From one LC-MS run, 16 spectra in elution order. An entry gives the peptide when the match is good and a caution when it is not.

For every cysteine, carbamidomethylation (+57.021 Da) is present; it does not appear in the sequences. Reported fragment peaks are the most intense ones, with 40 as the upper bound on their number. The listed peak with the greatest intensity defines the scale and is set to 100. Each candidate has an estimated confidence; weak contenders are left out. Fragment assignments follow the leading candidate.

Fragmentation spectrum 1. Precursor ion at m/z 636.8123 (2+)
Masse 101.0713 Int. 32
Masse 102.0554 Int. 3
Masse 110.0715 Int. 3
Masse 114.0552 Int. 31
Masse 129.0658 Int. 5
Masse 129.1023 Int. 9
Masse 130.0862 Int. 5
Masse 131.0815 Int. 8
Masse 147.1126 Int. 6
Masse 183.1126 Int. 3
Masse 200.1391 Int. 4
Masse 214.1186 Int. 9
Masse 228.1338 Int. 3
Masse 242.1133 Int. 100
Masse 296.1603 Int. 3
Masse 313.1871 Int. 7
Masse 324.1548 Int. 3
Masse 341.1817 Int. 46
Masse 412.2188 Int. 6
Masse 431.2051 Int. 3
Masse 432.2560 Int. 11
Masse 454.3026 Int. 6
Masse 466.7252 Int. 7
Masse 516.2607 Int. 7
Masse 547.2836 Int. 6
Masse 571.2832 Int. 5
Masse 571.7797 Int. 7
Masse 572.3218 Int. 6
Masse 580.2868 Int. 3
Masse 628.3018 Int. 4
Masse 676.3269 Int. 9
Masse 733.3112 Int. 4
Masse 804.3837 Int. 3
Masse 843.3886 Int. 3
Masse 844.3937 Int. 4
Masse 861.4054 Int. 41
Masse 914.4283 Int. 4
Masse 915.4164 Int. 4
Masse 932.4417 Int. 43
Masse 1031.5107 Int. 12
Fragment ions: y1 +K (147.1126); y9 (932.4417); y9^2 (466.7252); y10 +V (1031.5107); y10^2 (516.2607); b3 +GSP (242.1133); b4 +V (341.1817); y1-H2O (129.1023); y1-NH3 (130.0862); y9-H2O (914.4283); y9-NH3 (915.4164); a3 (214.1186); a4 (313.1871); p-NH3^2 (628.3018)
Top hit: GSPVSVDAANNNK
Match probability: 0.90
Error: -0.4 ppm
Intensity explained: 55%
Precursor neutral mass: 1271.610 Da
Order taken from the database: G1-P3, S5-N12

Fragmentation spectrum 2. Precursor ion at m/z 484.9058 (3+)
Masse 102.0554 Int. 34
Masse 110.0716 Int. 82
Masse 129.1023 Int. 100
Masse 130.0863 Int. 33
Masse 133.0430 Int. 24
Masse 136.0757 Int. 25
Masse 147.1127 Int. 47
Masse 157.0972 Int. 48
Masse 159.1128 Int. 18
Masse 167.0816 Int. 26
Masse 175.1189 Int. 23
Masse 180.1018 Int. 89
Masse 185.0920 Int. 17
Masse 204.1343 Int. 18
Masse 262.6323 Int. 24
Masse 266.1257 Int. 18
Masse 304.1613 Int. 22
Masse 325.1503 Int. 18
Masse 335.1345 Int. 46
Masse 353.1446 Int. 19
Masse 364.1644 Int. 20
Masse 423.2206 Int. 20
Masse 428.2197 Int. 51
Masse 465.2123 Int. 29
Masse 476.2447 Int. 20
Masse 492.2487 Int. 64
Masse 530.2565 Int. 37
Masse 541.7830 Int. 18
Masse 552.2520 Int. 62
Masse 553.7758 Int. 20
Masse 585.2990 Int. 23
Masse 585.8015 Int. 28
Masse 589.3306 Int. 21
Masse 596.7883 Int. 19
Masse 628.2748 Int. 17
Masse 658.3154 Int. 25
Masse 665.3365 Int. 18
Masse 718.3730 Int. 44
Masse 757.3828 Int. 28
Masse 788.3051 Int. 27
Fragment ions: y1 +K (147.1127); y4 +NNT (476.2447); y5 +I (589.3306); y6 +E (718.3730); y7^2 +H (428.2197); y9^2 +GA (492.2487); y10^2 +V (541.7830); y11^2 +S (585.2990); y1-H2O (129.1023); y1-NH3 (130.0863); b4-H2O (353.1446); a1 (102.0554); int GAH (266.1257); imm H (110.0716); y11^2 13C (585.8015)
Top hit: EGPSVGAHEINNTK
Match probability: 0.99
Error: -3.4 ppm
Intensity explained: 46%
Precursor neutral mass: 1451.696 Da
Order taken from the database: E1-P3, G6-A7, N11-T13
Another precursor seems to contribute: EREHLCYTCGK (3+, m/z 484.88): y2 (204.1343); y3 (364.1644); y4 (465.2123); b4 (552.2520); y5 (628.2748); b5 (665.3365); y6 (788.3051)

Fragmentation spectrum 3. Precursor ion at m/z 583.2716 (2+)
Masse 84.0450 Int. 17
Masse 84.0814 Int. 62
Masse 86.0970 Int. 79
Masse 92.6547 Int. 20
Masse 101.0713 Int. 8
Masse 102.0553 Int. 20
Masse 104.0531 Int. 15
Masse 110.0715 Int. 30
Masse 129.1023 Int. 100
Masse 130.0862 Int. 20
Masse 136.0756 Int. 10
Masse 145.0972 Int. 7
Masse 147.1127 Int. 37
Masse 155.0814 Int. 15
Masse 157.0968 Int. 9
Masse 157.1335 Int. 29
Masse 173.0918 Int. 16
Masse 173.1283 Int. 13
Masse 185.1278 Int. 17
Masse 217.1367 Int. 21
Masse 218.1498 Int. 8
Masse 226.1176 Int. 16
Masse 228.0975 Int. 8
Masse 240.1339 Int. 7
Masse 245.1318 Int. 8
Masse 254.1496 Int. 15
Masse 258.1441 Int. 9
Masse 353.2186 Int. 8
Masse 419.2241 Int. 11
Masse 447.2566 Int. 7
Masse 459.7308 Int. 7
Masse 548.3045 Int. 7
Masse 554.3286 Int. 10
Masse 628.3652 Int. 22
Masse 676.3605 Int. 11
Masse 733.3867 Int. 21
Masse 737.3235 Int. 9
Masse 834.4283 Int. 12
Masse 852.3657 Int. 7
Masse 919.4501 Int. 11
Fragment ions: y1 +K (147.1127); y4 +SAN (419.2241); y7 +CCI (852.3657); b2 +LA (185.1278); y1-H2O (129.1023); y1-NH3 (130.0862); y5-NH3^2 (258.1441); a2 (157.1335); imm E-H2O (84.0450); imm K-NH3 (84.0814); imm L/I (86.0970); imm E (102.0553)
Top hit: LAECCISANK
Match probability: 0.90
Error: +1.6 ppm
Intensity explained: 54%
Precursor neutral mass: 1164.529 Da
Order taken from the database: L1-A2, C4-I6, S7-N9

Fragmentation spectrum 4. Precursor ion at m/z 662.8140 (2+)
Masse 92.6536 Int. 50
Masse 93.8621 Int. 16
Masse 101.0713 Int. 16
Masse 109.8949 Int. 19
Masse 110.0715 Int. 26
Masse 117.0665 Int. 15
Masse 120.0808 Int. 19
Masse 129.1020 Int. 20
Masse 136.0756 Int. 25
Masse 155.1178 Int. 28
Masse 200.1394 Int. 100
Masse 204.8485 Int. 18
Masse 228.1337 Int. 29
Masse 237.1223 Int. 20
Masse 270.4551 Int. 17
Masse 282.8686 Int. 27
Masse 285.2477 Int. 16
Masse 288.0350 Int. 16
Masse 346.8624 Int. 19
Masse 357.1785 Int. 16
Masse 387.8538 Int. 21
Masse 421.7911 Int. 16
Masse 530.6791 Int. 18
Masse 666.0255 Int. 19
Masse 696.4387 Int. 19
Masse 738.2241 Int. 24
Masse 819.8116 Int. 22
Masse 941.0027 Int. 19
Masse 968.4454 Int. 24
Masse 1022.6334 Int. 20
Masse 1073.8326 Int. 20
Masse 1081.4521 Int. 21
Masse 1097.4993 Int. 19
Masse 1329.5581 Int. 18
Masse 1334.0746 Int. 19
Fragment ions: y8 (968.4454); y9 +E (1097.4993); b2 +NL (228.1337); b3 +E (357.1785); y1-H2O (129.1020); a2 (200.1394); imm Q (101.0713); imm F (120.0808)
Top hit: NLEGTECQVFK
Match probability: 0.60
Precursor neutral mass: 1323.613 Da

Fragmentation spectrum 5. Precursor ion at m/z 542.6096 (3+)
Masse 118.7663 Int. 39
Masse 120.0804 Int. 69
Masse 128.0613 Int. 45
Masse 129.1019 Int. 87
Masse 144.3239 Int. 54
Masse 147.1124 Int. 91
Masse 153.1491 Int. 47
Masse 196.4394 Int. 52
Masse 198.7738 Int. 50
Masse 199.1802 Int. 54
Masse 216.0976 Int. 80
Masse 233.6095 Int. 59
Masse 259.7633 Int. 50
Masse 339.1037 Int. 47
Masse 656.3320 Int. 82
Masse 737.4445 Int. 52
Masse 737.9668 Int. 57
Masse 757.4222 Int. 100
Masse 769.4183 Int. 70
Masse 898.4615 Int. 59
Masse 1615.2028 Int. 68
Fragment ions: y1 +K (147.1124); y6 (656.3320); y7 +L (769.4183); y8 +E (898.4615); b2 +SQ (216.0976); y1-H2O (129.1019)
Top hit: SQEQLAAELAEHTAK
Match probability: 0.90
Error: +0.8 ppm
Intensity explained: 36%
Precursor neutral mass: 1624.807 Da
Order taken from the database: S1-Q2, E3-A7, A10-A14

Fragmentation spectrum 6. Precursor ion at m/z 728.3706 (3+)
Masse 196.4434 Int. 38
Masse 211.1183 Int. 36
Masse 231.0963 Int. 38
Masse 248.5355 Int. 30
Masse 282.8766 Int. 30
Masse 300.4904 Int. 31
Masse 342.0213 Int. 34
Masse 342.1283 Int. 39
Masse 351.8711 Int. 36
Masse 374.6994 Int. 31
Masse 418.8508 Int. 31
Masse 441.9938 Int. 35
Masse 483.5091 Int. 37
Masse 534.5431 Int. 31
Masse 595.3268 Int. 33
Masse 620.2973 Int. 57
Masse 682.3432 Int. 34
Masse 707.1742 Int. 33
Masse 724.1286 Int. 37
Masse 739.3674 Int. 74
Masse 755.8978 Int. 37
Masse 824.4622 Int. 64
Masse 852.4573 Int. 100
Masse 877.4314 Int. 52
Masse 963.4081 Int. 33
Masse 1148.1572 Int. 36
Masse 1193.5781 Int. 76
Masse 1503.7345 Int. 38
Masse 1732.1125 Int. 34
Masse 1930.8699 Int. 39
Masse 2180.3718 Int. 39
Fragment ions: y6 (620.2973); y7^2 +K (374.6994); y8 +E (877.4314); b6 (682.3432); b7 +G (739.3674); b8 +L (852.4573); b11 +PED (1193.5781); b2-NH3 (211.1183); a8 (824.4622); int PED (342.1283)
Top hit: ARPLEDGLPEDIEKGDVSSR
Match probability: 0.90
Error: +1.5 ppm
Intensity explained: 44%
Precursor neutral mass: 2182.090 Da
Order taken from the database: A1-D6, P9-D11, G15-R20

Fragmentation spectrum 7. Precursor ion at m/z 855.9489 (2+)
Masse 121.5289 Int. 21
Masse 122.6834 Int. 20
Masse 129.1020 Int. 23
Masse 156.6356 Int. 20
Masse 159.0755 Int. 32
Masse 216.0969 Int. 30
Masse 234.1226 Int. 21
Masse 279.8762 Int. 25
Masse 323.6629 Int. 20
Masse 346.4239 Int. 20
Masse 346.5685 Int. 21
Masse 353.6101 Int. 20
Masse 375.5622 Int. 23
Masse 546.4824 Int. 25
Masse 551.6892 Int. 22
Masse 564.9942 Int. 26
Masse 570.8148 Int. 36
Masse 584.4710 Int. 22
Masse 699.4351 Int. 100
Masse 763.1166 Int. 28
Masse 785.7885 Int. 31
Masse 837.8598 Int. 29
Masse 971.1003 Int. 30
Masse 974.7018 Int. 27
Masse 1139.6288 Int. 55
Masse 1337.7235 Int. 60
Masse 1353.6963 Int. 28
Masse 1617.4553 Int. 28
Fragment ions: y6 (699.4351); y10 (1139.6288); y12 +PT (1337.7235); b2 +AS (159.0755); y1-H2O (129.1020)
Top hit: ASSQPTPEVDPQTILK
Match probability: 0.90
Error: -0.2 ppm
Intensity explained: 32%
Precursor neutral mass: 1709.883 Da
Order taken from the database: A1-S2, S3-Q4, P5-T6, P7-D10, P11-K16

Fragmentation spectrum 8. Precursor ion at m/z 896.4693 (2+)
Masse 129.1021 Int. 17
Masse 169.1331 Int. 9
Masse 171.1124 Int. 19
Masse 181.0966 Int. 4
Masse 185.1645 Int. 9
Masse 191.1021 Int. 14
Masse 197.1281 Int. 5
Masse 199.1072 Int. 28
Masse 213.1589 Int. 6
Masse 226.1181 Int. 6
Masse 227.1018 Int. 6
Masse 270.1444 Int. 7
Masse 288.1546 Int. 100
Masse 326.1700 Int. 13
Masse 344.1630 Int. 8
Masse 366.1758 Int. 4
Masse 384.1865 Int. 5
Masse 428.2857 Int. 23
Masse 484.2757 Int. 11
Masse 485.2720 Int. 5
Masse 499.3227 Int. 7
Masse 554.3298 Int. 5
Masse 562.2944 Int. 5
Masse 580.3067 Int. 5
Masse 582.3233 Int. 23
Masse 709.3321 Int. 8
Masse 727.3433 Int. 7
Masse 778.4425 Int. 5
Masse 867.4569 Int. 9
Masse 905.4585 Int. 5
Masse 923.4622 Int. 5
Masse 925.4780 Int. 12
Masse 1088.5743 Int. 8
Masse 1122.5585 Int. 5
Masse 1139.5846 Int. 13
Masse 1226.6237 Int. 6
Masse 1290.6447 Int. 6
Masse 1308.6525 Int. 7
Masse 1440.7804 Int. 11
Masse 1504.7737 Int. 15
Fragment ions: y2 +TA (191.1021); y3 +P (288.1546); y5 +PV (484.2757); y9 (867.4569); b6 (582.3233); b8 +PV (778.4425); b9 +M(+15.99) (925.4780); b13 (1308.6525); b15 +PV (1504.7737); y3-H2O (270.1444); b13-H2O (1290.6447); b15-CH4SO (1440.7804); a6 (554.3298); int VP-CO (169.1331); int TP-CO (171.1124); int TP-H2O (181.0966); int VP (197.1281); int TP (199.1072); int PQ (226.1181); int PE (227.1018); int PEV (326.1700); int PVM(+15.99) (344.1630); int PQGT (384.1865); int PQGTPV (580.3067)
Top hit: GAKPEVPVM(+15.99)PQGTPVPTA
Match probability: 0.90
Error: +0.2 ppm
Intensity explained: 72%
Precursor neutral mass: 1790.924 Da
Order taken from the database: G1-V6, P7-V8, P10-T13, P14-V15, T17-A18

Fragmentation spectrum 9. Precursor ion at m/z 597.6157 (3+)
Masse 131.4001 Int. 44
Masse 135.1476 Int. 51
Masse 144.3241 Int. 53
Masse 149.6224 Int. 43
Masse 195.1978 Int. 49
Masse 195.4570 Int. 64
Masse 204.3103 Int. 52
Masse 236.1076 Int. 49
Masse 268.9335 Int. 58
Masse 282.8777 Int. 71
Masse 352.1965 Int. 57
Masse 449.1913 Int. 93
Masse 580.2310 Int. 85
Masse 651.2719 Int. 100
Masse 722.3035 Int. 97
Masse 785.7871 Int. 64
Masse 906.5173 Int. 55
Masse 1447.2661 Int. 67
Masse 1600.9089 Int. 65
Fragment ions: y3 +CNR (449.1913); y4 +M (580.2310); y5 +A (651.2719); y6 +A (722.3035); b3 +TIH (352.1965)
Top hit: TIHLFENVDAAMCNR
Match probability: 0.90
Error: +0.7 ppm
Intensity explained: 36%
Precursor neutral mass: 1789.825 Da
Order taken from the database: T1-H3, L4-D9, C13-R15

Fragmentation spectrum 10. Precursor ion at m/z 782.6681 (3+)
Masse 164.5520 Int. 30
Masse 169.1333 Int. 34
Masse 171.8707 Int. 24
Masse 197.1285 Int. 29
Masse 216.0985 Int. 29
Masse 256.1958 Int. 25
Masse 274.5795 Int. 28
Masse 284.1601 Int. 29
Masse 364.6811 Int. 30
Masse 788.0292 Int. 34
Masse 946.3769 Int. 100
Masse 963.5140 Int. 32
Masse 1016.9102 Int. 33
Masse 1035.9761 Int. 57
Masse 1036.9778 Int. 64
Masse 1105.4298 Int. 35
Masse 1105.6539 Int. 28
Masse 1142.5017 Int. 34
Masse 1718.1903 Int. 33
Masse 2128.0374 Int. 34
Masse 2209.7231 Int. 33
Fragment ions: y7 (946.3769); y9 +PV (1142.5017); y17^2 (1035.9761); b9 (1105.4298); int PVS (284.1601)
Top hit: DCCLDGIRDVPVSYTCEMR
Match probability: 0.60
Precursor neutral mass: 2344.982 Da

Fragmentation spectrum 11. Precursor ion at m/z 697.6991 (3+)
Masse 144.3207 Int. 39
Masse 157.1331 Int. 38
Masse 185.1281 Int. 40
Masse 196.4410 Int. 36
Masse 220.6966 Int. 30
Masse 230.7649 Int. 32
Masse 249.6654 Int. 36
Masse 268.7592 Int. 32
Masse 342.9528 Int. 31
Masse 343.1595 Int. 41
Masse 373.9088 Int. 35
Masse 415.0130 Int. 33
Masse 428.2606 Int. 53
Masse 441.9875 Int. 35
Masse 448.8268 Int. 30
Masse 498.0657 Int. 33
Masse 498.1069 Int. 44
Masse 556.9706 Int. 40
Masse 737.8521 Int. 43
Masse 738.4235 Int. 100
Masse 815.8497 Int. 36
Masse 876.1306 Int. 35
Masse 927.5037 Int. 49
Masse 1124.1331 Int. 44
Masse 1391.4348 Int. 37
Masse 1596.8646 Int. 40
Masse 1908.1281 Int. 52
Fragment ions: y4 (428.2606); y7 +PNV (738.4235); b2 +AL (185.1281); a2 (157.1331); int LDN (343.1595)
Top hit: ALDNILNDQPASTPNVPGVR
Match probability: 0.60
Precursor neutral mass: 2090.075 Da

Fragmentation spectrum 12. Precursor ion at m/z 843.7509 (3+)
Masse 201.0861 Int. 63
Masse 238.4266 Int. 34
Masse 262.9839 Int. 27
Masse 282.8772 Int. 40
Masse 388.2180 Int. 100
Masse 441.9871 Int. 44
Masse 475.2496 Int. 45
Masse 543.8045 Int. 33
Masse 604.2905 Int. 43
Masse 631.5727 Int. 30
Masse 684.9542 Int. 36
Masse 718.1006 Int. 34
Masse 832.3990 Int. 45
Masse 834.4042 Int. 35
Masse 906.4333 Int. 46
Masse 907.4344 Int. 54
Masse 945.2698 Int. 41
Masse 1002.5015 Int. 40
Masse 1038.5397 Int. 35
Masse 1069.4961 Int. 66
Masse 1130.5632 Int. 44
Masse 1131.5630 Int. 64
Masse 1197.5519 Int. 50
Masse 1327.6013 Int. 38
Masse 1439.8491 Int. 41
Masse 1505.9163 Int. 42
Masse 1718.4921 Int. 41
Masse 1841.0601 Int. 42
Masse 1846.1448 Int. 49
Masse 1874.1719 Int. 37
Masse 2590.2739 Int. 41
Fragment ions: y4 (388.2180); y5 +S (475.2496); y6 +E (604.2905); y8 +DI (832.3990); y10 +GI (1002.5015); y12 +GA (1130.5632); b2 +AE (201.0861); b10 (1038.5397)
Top hit: AEIDIKAPEAEMTGAGIDIESPSGK
Match probability: 0.90
Error: -0.3 ppm
Intensity explained: 30%
Precursor neutral mass: 2528.231 Da
Order taken from the database: A1-E2, I3-A10, E11-T13, G14-A15, G16-I17, D18-I19, P22-K25

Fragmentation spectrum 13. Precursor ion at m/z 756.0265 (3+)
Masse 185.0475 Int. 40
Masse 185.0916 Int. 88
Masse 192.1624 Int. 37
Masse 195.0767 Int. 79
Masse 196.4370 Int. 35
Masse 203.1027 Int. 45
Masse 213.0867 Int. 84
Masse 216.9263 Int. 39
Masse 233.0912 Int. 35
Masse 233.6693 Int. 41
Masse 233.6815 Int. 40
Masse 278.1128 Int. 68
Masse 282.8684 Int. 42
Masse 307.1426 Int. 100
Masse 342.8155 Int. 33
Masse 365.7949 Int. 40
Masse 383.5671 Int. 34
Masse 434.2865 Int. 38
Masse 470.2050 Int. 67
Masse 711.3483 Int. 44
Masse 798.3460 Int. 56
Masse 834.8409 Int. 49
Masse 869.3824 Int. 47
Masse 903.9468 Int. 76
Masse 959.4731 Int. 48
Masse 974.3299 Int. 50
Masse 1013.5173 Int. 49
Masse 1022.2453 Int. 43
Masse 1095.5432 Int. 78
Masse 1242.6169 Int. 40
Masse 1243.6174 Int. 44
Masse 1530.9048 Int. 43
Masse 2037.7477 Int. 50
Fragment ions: y2 +CK (307.1426); y3 +Y (470.2050); y6 +DNV (798.3460); y7 +A (869.3824); y9 +LL (1095.5432); y10 +F (1242.6169); b2-H2O (213.0867); a2 (203.1027); int PLDTHF (711.3483); y10 13C (1243.6174)
Top hit: ETTEPLDTHFLLADNVYCK
Match probability: 0.90
Error: -2.1 ppm
Intensity explained: 36%
Precursor neutral mass: 2265.058 Da
Order taken from the database: E1-H9, D14-V16, C18-K19

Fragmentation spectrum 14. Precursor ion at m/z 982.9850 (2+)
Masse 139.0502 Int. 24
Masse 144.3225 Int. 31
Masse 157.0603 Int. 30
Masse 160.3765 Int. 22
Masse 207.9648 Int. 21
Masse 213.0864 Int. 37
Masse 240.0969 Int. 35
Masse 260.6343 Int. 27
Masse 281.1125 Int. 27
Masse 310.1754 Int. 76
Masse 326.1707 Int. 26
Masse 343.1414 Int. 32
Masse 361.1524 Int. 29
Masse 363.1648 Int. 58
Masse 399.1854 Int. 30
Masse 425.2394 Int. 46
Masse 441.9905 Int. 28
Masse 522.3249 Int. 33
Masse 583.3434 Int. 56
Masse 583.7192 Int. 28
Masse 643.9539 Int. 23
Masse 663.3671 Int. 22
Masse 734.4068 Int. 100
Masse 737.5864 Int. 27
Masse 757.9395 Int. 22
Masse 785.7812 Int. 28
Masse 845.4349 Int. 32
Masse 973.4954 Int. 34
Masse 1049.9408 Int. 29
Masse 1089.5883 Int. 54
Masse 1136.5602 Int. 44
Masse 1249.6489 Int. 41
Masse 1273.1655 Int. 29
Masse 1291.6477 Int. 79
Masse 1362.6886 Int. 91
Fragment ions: y2 +YK (310.1754); y4 +LV (522.3249); y6 +PD (734.4068); y9 +LNQ (1089.5883); y11 +SD (1291.6477); y12 +A (1362.6886); y7-NH3 (845.4349); int PDL (326.1707); int LCS-H2O (343.1414); int LCS (361.1524); int PDLV (425.2394)
Top hit: ELCSLASDLNQPDLVYK
Match probability: 0.90
Error: -0.3 ppm
Intensity explained: 44%
Precursor neutral mass: 1963.955 Da
Order taken from the database: E1-L5, S7-D8, L9-Q11, P12-D13, L14-V15, Y16-K17

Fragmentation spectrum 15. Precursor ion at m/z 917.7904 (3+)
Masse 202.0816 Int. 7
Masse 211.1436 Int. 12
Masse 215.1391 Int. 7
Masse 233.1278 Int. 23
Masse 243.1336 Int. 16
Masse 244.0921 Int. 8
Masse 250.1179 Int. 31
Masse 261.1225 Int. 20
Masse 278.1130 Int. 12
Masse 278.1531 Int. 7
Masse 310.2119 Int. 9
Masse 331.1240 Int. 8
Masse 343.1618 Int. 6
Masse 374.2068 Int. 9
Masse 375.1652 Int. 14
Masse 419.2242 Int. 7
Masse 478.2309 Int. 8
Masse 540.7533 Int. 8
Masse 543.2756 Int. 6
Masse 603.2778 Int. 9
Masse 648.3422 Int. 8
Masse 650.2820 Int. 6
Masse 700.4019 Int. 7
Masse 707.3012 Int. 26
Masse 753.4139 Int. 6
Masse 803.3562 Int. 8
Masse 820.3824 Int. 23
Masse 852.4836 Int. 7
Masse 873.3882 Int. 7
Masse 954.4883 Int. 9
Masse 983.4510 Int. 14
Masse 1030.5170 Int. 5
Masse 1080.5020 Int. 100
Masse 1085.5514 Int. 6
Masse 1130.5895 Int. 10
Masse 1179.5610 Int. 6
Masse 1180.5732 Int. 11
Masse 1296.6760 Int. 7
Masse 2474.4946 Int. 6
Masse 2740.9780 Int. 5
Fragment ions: y2 +MK (278.1531); y4 +AE (478.2309); y6 +GD (650.2820); y7 +G (707.3012); y8 +L (820.3824); y9 +Y (983.4510); y10 +P (1080.5020); y10^2 (540.7533); y11 +V (1179.5610); b2 +NY (278.1130); b3 +P (375.1652); b6 +IVL (700.4019); b9 +SNE (1030.5170); y8-NH3 (803.3562); a2 (250.1179); int SN (202.0816); int PI (211.1436); int YP-CO (233.1278); int NE (244.0921); int YP (261.1225); int PIV (310.2119); int SNE (331.1240); int NEV (343.1618); int YPI (374.2068); int PYLGGD (603.2778)
Top hit: NYPIVLSNEVLSNEVPYLGGDAEMK
Match probability: 0.99
Error: +0.8 ppm
Intensity explained: 77%
Precursor neutral mass: 2750.349 Da
Order taken from the database: N1-Y2, I4-L6, S7-E9, V10-E14, G20-D21, A22-E23, M24-K25

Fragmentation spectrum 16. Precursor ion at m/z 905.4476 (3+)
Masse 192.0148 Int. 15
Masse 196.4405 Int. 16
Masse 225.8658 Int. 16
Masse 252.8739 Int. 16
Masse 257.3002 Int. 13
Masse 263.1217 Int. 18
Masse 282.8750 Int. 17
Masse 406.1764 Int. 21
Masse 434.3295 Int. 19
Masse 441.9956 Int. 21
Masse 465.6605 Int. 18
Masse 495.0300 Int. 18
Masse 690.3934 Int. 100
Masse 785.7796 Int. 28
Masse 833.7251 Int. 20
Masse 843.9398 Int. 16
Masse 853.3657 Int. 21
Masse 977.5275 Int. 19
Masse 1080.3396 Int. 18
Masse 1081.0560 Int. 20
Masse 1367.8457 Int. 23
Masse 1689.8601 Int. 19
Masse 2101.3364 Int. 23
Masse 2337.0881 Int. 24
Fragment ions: y6 (690.3934); b3 +(-17.03)-QFF (406.1764); b6 +FNW (853.3657)
Top hit: (-17.03)-QFFFNWLDKDESTGPTKPFITGR
Match probability: 0.60
Precursor neutral mass: 2713.321 Da

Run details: Sampled organism(s): Sparus aurata. Sample conditions: material: skin mucus; treatment: hypoxia. Cleaved with trypsin. Instrument | Q Exactive.